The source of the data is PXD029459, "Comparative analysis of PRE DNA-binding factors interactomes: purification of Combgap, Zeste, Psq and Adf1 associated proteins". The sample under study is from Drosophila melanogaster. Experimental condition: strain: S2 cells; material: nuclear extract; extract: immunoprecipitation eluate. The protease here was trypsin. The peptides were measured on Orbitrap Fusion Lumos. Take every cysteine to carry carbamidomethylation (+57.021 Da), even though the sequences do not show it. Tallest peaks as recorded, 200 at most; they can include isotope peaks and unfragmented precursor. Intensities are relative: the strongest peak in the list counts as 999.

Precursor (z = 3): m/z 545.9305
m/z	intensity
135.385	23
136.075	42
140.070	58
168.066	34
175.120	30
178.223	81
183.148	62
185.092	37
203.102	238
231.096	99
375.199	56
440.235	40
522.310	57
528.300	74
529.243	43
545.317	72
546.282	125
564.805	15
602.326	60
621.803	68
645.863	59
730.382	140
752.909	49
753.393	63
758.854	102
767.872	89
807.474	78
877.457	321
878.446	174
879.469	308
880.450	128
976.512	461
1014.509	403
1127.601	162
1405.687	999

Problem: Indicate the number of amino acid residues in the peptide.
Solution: The peptide is 13 residues long.

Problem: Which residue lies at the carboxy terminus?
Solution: R = arginine.

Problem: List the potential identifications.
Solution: TEYDLHFQNLAER (confidence 0.99)

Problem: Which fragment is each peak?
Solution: 136.075: immonium Y; 175.120: y1; 203.102: a2; 231.096: b2; 375.199: y3; 529.243: internal-YDLH; 602.326: y5; 621.803: y10 2+; 730.382: y6; 758.854: y12-H2O 2+; 767.872: y12 2+; 877.457: y7; 1014.509: y8; 1127.601: y9; 1405.687: y11